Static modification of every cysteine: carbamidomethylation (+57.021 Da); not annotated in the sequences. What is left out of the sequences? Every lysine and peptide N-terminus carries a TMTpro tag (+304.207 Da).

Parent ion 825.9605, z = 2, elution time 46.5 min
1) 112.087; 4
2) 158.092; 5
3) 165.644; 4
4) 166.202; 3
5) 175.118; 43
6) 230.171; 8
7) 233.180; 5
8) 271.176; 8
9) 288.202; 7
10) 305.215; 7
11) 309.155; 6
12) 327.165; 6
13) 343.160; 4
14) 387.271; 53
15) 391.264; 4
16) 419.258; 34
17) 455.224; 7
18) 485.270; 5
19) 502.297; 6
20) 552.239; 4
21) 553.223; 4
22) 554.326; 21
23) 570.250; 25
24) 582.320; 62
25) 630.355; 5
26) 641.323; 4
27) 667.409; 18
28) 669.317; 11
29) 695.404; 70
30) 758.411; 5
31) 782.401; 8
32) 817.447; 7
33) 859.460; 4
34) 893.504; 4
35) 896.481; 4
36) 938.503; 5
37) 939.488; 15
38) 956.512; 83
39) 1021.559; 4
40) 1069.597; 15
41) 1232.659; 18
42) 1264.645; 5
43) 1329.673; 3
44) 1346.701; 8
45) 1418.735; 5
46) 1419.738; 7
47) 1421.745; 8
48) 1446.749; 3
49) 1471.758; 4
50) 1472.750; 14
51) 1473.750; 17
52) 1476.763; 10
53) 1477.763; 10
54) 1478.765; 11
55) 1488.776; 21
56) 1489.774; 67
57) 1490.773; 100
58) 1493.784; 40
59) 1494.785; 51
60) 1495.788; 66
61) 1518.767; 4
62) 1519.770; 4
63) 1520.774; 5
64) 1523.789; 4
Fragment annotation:
mz,ion
956.51,y8
695.40,b3
582.32,b2
387.27,y3
175.12,y1
419.26,b1
570.25,int PTQQD
554.33,a2
1232.66,y10
667.41,a3
1069.60,y9
939.49,y8-NH3
669.32,int PTQQDV
271.18,y2-NH3
455.22,int PTQQ
305.22,whole tag
817.45,prec-NH3²⁺
288.20,y2
502.30,y4
327.17,int PTQ
309.16,int PTQ-H2O
758.41,y6
630.36,y5
158.09,y1-NH3
1264.65,b8
938.50,y8-H2O
485.27,y4-NH3
859.46,y7
893.50,b5
391.26,a1
343.16,int QDV
112.09,imm(R-NH3)
1021.56,b6
Peptide: NYIPTQQDVLR
Match confidence: 99%
Competing matches: none
Error: +0.2 ppm
Matched intensity: 53%
Neutral mass: 1649.906 Da

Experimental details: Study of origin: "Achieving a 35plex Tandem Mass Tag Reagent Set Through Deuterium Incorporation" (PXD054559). Sample: Homo sapiens. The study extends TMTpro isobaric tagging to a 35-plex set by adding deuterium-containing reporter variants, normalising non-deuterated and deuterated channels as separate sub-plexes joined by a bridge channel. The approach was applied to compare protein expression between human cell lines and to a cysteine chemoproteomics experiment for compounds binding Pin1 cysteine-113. Sample details: material: cells. Protein cleavage by trypsin. How were the ions fragmented? By HCD.